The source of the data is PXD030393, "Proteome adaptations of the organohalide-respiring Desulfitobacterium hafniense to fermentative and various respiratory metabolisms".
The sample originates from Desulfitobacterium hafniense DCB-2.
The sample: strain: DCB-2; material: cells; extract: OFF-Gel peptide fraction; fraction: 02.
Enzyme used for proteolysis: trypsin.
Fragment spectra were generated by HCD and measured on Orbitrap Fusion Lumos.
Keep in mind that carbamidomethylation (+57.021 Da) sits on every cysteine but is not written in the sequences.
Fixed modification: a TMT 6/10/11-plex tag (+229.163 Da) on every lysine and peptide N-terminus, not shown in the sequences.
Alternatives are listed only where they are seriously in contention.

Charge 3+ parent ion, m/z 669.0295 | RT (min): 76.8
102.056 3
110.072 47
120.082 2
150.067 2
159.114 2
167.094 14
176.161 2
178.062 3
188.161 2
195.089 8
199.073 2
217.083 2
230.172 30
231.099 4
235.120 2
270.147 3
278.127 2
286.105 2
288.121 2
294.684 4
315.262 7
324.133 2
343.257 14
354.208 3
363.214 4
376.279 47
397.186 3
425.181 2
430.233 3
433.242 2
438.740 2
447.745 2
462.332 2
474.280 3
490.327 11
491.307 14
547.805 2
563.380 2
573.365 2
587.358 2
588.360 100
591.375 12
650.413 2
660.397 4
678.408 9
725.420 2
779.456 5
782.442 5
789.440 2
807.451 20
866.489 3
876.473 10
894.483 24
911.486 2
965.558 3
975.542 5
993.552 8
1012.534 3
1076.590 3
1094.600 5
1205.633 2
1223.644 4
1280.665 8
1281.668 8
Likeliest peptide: LFTSESVTEGHPDK (99%)
PTMs: only the fixed ones
Calculated mass: 2004.0570 Da
Precursor mass error: +4.8 ppm
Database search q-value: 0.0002
Precursor neutral mass: 2004.067 Da
Residues whose order the peaks leave open: none
Peak annotations:
y(1): 376.279
y(2): 491.307
y(3): 588.360
y(3)++: 294.684
y(4): 725.420
y(4)++: 363.214
y(5): 782.442
y(6): 911.486
y(7): 1012.534
b(1): 343.257
b(2): 490.327
b(3): 591.375
b(4): 678.408
b(5): 807.451
b(6): 894.483
b(7): 993.552
b(8): 1094.600
b(9): 1223.644
b(10): 1280.665
y(2)-NH3: 474.280
y(4)-H2O++: 354.208
b(3)-H2O: 573.365
b(4)-H2O: 660.397
b(5)-H2O: 789.440
b(6)-H2O: 876.473
b(7)-H2O: 975.542
b(8)-H2O: 1076.590
b(9)-H2O: 1205.633
a(1): 315.262
a(2): 462.332
a(3): 563.380
a(4): 650.413
a(5): 779.456
a(6): 866.489
a(7): 965.558
GH-CO internal: 167.094
GH internal: 195.089
SE-H2O internal: 199.073
SE internal: 217.083
TE internal: 231.099
HP internal: 235.120
TEG internal: 288.121
EGH internal: 324.133
TEGH internal: 425.181
imm. E: 102.056
imm. H: 110.072
imm. F: 120.082
cleaved tag: 230.172
b(10) isotope: 1281.668